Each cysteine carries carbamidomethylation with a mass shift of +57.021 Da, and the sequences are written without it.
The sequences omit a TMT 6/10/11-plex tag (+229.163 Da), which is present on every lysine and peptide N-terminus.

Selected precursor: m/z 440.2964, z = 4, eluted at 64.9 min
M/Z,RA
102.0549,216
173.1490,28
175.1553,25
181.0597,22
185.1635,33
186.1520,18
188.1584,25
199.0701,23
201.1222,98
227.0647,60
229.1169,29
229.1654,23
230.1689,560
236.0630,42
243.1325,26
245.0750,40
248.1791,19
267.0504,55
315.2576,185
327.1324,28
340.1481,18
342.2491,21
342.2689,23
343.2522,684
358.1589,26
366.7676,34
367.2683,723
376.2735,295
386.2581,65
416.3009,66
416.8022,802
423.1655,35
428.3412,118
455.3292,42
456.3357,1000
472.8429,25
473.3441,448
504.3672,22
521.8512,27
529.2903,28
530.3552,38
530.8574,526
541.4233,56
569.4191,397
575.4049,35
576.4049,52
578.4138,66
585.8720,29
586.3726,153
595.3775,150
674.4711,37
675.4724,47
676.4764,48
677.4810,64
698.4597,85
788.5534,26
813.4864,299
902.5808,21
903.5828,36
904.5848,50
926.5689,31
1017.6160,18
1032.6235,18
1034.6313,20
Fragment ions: 456.3357 b(2), 416.8022 y(3)^2, 367.2683 y(2)^2, 343.2522 b(1), 230.1689 tag ion, 530.8574 y(5)^2, 473.3441 y(4)^2, 569.4191 b(3), 813.4864 b(5), 376.2735 y(1), 102.0549 E immonium, 315.2576 a(1), 586.3726 y(6)-H2O^2, 595.3775 y(6)^2, 428.3412 a(2), 201.1222 int. DL-CO, 698.4597 b(4), 227.0647 int. ED-H2O, 541.4233 a(3), 245.0750 int. ED, 926.5689 b(6), 229.1169 int. DL, 521.8512 y(5)-H2O^2, 358.1589 int. LED, 243.1325 int. LE, 340.1481 int. LED-H2O
Likeliest peptide: LLLEDLVKK
Probability correct: 0.99
Not ruled out: none found
Chemical formula: C74[13C]12H151N14[15N]3O20 | Mass error: -4.0 ppm | Backbone bonds with an ion: 8 of 8 | Taxon: Mus musculus

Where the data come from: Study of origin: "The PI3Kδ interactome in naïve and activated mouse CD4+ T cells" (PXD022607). The specimen is from Mus musculus. Recorded for this sample: material: CD4+ T cell blasts; extract: streptavidin affinity purification; mixed: p110δ-AviTag vs control pull-down, unstimulated vs TCR-stimulated. Protein cleavage by trypsin. Mass spectrometer Q Exactive Plus, fragmentation HCD.